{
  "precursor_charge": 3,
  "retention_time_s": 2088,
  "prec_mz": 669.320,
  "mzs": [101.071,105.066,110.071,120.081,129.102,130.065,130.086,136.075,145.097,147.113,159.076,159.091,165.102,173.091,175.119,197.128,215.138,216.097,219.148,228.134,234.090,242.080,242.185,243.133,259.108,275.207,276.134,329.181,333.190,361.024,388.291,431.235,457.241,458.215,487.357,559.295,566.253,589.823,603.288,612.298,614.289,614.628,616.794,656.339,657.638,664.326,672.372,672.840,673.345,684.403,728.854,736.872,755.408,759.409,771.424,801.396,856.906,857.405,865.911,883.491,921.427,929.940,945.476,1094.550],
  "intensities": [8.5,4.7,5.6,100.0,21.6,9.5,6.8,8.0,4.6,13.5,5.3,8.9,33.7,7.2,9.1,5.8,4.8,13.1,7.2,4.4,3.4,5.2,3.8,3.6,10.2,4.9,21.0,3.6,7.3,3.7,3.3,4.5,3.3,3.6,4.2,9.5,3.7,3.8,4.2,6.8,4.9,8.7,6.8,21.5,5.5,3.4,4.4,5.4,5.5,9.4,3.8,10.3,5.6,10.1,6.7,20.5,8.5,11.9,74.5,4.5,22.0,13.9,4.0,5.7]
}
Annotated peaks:
  175.119 y1 +R
  431.235 y3 +QQ
  559.295 y4 +Q
  672.372 y5 +L
  759.409 y6 +S
  672.840 y10++
  736.872 y11++ +Q
  801.396 y12++ +E
  865.911 y13++ +E
  929.940 y14++ +Q
  276.134 b2 +FQ
  664.326 y10-NH3++
  856.906 y13-H2O++
  857.405 y13-NH3++
  921.427 y14-NH3++
  259.108 b2-NH3
  329.181 int SLQ
  457.241 int SLQQ
  101.071 immonium Q
  120.081 immonium F
  159.091 immonium W
  673.345 y10++ isotope
Peptide: FQEEQNREWSLQQQR
Probability correct: 99%
PTMs: none | Chemical formula: C85H128N28O29 | Calculated monoisotopic mass: 2004.9402 Da | Backbone bonds with an ion: 10 of 14 | Protein's organism: Homo sapiens | Order not shown by the fragments: N6-W9

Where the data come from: Sample: Homo sapiens. Sample conditions: material: ejaculated spermatozoa. Peptides were produced with trypsin as the protease. Spectra were acquired by HCD fragmentation.